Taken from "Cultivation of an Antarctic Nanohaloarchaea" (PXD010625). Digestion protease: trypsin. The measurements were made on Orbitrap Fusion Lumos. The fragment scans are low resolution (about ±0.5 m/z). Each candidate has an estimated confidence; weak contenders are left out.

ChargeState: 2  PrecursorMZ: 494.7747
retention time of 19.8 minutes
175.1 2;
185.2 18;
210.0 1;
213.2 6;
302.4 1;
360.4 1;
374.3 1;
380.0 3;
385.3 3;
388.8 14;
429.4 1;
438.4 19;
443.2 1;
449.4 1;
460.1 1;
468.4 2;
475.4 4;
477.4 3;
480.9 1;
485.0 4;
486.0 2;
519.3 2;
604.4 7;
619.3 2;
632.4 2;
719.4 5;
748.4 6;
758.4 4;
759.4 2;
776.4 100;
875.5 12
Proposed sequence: LVGDETAKR (confident)
Modified residues: none; Intensity explained: 84%; Bond coverage: 7 of 8
Marked peaks:
175.1,y1
185.2,a2
213.2,b2
374.3,y3
385.3,b4
388.8,y7^2
438.4,y8^2
475.4,y4
604.4,y5
719.4,y6
758.4,y7-H2O
776.4,y7
875.5,y8